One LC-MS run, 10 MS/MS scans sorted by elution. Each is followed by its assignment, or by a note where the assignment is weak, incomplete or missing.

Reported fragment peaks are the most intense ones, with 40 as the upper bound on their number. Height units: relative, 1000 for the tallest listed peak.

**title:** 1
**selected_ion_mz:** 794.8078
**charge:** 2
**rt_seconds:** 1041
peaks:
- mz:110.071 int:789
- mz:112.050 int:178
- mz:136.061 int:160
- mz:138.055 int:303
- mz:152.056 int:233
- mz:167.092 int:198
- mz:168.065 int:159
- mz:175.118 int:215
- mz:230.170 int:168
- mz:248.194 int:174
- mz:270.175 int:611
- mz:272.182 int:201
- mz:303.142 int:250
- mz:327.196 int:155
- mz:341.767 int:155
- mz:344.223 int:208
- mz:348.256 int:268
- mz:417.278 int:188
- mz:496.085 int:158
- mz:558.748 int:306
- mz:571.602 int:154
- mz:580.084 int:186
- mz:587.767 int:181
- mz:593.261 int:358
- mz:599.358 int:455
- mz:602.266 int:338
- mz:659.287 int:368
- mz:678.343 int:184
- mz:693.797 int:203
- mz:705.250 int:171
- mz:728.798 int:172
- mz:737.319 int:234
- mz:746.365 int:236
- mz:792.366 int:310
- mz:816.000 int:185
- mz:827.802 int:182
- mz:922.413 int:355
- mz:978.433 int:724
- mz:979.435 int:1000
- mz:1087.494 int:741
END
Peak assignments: none made
First choice: no confident match
Measured neutral mass: 1587.601 Da

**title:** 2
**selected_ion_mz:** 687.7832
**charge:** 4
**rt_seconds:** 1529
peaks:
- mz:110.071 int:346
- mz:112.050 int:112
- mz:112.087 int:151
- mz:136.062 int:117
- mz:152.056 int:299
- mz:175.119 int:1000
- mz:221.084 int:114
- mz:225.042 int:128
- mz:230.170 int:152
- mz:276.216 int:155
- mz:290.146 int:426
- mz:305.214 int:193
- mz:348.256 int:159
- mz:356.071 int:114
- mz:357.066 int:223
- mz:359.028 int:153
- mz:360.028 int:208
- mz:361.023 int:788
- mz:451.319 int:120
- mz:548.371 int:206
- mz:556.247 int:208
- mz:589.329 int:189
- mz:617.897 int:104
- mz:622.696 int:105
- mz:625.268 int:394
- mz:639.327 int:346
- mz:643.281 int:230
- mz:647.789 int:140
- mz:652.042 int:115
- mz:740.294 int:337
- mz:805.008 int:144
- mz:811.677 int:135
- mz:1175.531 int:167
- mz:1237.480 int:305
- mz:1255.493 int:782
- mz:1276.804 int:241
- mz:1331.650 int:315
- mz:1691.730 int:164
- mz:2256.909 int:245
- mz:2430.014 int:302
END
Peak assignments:
* 175.119 = y1 +R
* 290.146 = y2 +D
* 556.247 = y4 +HE
* 625.268 = y5-H3PO4
* 740.294 = y6-H3PO4
* 1255.493 = y10-H3PO4
* 589.329 = b3-CH4SO
* 1331.650 = b9-CH4SO
* 110.071 = imm(H)
* 112.087 = imm(R-NH3)
* 305.214 = tag ion
First choice: [TMTpro]-M[Oxidation]SNLENDRDERDDDS[Phospho]HEDR (0.65); else [TMTpro]-M[Oxidation]S[Phospho]NLENDRDERDDDSHEDR (0.15)
Positional isomers that this scan does not fully resolve.
Measured neutral mass: 2747.104 Da

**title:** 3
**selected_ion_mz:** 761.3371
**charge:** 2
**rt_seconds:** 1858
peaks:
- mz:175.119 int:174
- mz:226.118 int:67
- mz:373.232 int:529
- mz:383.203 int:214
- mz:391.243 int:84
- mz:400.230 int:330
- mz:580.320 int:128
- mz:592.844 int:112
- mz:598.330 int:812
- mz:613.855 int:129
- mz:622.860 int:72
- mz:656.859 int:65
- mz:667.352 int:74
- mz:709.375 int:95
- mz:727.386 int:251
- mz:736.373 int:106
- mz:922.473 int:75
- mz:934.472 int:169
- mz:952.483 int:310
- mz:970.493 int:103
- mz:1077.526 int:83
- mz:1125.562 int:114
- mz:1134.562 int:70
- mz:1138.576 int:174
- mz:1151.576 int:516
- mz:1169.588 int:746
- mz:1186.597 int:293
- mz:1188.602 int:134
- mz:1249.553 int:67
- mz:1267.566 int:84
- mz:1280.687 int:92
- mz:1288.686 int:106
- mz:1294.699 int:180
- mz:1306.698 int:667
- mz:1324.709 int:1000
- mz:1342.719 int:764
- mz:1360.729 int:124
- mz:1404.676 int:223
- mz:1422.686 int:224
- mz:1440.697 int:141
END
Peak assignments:
* 175.119 = y1 +R
* 400.230 = y3 +PQ
* 598.330 = y5 +PT
* 383.203 = y3-NH3
* 580.320 = y5-H2O
* 667.352 = y6-H3PO4
* 952.483 = y9-H3PO4
First choice: [TMTpro]-S[Phospho]PTSS[Phospho]PTPQR (0.90)
Error: -0.1 ppm | Share of listed intensity explained: 21% | Measured neutral mass: 1520.660 Da | Stretches of unproven order: S1-S5, P6-T7, P8-Q9

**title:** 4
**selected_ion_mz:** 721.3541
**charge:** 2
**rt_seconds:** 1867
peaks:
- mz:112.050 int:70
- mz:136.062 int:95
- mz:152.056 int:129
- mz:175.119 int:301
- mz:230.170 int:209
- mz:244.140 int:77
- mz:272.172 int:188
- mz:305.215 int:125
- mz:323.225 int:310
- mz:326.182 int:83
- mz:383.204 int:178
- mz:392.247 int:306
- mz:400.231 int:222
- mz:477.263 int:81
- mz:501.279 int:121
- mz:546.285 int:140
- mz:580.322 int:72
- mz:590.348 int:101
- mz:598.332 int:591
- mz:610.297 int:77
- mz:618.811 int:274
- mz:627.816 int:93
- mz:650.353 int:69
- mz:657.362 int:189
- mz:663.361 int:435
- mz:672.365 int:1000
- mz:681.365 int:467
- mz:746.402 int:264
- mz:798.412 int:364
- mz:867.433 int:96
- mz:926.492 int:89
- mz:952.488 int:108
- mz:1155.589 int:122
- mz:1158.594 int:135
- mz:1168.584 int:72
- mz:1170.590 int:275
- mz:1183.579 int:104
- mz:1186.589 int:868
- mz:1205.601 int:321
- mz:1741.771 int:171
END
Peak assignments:
* 175.119 = y1 +R
* 400.231 = y3 +PQ
* 501.279 = y4 +T
* 598.332 = y5 +P
* 392.247 = b1 +[TMTpro]-S
* 590.348 = b3 +PT
* 383.204 = y3-NH3
* 580.322 = y5-H2O
* 952.488 = y9-H3PO4
* 746.402 = b5-H3PO4
* 672.365 = p-H3PO4^2
* 305.215 = tag ion
First choice: [TMTpro]-SPTSS[Phospho]PTPQR (0.85); else [TMTpro]-SPTS[Phospho]SPTPQR (0.10)
Positional isomers that this scan does not fully resolve.
Error: +0.1 ppm | Share of listed intensity explained: 38% | Measured neutral mass: 1440.694 Da | Stretches of unproven order: P2-T3, S4-S5, P8-Q9

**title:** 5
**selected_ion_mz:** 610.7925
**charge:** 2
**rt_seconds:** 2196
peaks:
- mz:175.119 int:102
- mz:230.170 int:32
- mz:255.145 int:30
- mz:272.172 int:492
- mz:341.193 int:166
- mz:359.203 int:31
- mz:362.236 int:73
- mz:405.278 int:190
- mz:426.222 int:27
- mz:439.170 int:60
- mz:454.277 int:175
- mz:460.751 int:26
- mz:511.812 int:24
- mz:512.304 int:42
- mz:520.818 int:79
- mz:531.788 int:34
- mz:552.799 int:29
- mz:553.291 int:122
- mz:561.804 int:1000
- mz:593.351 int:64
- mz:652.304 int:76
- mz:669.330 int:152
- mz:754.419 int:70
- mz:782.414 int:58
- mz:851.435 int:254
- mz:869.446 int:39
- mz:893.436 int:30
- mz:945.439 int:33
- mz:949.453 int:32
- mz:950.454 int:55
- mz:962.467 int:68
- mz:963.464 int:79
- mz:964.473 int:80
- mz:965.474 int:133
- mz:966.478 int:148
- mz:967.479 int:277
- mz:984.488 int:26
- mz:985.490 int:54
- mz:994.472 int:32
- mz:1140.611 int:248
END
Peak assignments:
* 175.119 = y1 +R
* 272.172 = y2 +P
* 439.170 = y3 +S[Phospho]
* 782.414 = b4
* 255.145 = y2-NH3
* 341.193 = y3-H3PO4
* 851.435 = b5-H3PO4
* 426.222 = b5-H3PO4^2
* 754.419 = a4
* 561.804 = p-H3PO4^2
First choice: [TMTpro]-M[Oxidation]SRSS[Phospho]PR (0.50)
Measured neutral mass: 1219.570 Da

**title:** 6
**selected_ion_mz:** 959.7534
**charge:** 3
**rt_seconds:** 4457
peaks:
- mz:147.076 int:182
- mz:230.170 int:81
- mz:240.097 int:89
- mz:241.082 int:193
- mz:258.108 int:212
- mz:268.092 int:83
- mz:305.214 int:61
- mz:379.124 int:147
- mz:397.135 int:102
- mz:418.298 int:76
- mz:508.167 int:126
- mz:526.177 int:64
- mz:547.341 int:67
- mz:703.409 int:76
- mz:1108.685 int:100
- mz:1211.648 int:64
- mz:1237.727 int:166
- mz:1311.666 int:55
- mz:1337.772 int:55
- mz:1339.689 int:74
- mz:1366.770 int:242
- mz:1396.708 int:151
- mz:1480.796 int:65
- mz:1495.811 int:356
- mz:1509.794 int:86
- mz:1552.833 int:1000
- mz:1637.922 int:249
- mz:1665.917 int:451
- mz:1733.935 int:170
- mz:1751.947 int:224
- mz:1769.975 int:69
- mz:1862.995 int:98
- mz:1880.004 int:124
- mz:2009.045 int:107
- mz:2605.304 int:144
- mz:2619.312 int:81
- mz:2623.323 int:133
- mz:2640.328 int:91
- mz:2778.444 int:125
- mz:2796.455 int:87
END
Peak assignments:
* 147.076 = y1 +Q
* 418.298 = b1 +[TMTpro]-L
* 547.341 = b2 +E
* 1108.685 = b4 +K[TMTpro]E
* 1237.727 = b5 +E
* 1366.770 = b6 +E
* 1495.811 = b7 +E
* 1552.833 = b8 +G
* 1665.917 = b9 +I
* 258.108 = y2-H2O
* 1862.995 = b11-H2O
* 1637.922 = a9
* 305.214 = tag ion
First choice: [TMTpro]-LEK[TMTpro]EEEEGISQES[Phospho]S[Phospho]EEEQ (0.45); else [TMTpro]-LEK[TMTpro]EEEEGIS[Phospho]QES[Phospho]SEEEQ (0.25); else [TMTpro]-LEK[TMTpro]EEEEGIS[Phospho]QESS[Phospho]EEEQ (0.25)
Positional isomers that this scan does not fully resolve.
Measured neutral mass: 2876.238 Da

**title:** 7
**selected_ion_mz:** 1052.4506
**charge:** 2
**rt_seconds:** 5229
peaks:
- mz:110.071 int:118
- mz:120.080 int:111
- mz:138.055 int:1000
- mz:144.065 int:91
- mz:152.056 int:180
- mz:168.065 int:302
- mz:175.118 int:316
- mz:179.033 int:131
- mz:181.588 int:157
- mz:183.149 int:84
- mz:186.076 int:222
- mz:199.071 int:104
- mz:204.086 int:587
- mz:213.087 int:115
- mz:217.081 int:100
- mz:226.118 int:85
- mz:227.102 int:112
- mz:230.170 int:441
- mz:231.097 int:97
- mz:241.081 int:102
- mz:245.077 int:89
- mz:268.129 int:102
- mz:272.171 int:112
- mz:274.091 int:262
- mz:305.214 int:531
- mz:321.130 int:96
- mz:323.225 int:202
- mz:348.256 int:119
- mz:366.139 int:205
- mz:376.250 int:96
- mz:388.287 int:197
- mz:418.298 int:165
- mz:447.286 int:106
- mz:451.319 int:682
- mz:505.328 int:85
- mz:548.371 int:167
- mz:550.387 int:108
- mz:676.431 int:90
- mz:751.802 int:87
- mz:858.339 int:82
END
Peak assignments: none made
First choice: not identified
Measured neutral mass: 2102.887 Da

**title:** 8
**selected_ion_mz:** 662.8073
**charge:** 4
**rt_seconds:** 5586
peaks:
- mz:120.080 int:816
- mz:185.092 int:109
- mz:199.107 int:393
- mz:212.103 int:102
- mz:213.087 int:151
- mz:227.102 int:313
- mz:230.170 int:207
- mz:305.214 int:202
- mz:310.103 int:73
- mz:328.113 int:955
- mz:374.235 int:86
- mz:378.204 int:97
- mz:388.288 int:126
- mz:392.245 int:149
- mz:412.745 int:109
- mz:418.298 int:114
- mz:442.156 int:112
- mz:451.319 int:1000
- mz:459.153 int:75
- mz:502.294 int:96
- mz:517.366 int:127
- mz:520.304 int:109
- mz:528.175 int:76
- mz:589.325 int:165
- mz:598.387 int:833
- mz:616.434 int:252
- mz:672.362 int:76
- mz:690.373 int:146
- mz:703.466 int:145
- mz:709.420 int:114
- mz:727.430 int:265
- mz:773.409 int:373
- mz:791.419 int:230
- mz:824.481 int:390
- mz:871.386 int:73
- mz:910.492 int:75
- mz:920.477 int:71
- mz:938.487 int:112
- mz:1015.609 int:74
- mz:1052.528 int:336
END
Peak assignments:
* 451.319 = y1 +K[TMTpro]
* 598.387 = y2 +F
* 727.430 = y3 +E
* 824.481 = y4 +P
* 412.745 = y4^2
* 392.245 = b1 +[TMTpro]-S
* 520.304 = b2 +Q
* 709.420 = y3-H2O
* 502.294 = b2-H2O
* 589.325 = b3-H3PO4
* 690.373 = b4-H3PO4
* 791.419 = b5-H3PO4
* 871.386 = b5-H2O
* 938.487 = b6-H3PO4
* 1052.528 = b7-H3PO4
* 185.092 = internal PD-CO
* 199.107 = internal EP-CO
* 212.103 = internal NP
* 213.087 = internal PD
* 227.102 = internal EP
* 328.113 = internal PDD
* 442.156 = internal NPDD
* 459.153 = internal PDDM
* 120.080 = imm(F)
* 305.214 = tag ion
First choice: [TMTpro]-SQS[Phospho]TTFNPDDMSEPEFK[TMTpro] (0.90); else [TMTpro]-SQST[Phospho]TFNPDDMSEPEFK[TMTpro] (0.05)
Positional isomers that this scan does not fully resolve.
Error: -0.3 ppm | Share of listed intensity explained: 79% | Measured neutral mass: 2647.200 Da | Stretches of unproven order: S3-E13

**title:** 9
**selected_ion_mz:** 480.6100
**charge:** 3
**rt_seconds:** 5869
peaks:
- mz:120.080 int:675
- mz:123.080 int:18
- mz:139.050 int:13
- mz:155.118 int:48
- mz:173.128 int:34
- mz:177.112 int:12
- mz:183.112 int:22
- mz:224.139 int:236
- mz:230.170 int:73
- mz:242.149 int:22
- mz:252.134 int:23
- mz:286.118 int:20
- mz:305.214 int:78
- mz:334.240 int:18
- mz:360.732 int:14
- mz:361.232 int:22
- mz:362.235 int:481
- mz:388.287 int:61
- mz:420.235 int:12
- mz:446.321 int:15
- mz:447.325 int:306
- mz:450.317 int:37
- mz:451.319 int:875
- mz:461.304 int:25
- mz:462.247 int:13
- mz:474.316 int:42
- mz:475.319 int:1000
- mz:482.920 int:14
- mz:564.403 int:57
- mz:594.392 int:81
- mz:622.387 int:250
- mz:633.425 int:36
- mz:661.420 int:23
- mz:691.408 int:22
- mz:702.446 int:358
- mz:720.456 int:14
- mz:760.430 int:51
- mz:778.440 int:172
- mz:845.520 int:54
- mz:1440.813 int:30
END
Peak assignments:
* 451.319 = y1 +K[TMTpro]
* 564.403 = y2 +L
* 362.235 = b1 +[TMTpro]-G
* 475.319 = b2 +I
* 622.387 = b3 +F
* 633.425 = y3-H3PO4
* 720.456 = y4-H3PO4
* 360.732 = y4-H3PO4^2
* 691.408 = b4-H2O
* 778.440 = b5-H3PO4
* 334.240 = a1
* 447.325 = a2
* 594.392 = a3
* 120.080 = imm(F)
* 305.214 = tag ion
First choice: [TMTpro]-GIFSS[Phospho]LK[TMTpro] (0.60); else [TMTpro]-GIFS[Phospho]SLK[TMTpro] (0.30)
Positional isomers that this scan does not fully resolve.
Measured neutral mass: 1438.808 Da

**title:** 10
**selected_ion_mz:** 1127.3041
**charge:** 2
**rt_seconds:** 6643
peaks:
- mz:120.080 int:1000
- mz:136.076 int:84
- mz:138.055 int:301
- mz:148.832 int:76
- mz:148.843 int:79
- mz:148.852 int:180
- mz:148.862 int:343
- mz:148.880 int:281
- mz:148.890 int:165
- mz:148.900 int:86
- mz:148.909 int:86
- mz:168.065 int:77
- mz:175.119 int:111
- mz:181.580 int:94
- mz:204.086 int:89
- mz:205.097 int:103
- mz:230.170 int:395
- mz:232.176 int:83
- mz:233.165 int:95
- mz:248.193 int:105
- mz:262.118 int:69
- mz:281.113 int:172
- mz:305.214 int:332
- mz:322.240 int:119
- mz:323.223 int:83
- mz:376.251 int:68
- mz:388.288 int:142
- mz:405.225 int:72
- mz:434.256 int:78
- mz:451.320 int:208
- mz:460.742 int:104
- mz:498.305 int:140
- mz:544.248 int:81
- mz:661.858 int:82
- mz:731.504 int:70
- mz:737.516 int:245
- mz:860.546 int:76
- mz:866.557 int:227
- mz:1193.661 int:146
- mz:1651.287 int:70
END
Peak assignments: none made
First choice: unassigned
Measured neutral mass: 2252.594 Da

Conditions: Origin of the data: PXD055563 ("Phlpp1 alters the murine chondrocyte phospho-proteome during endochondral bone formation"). Sample organism: Mus musculus. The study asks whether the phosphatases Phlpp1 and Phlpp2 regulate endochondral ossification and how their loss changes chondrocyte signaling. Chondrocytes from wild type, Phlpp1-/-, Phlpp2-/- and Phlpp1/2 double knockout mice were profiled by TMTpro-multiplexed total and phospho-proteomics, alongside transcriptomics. Conditions of this sample: material: chondrocytes; extract: phosphopeptide enriched (Fe-NTA); fraction: 11. Digest: trypsin. Spectra were acquired on Orbitrap Fusion Lumos.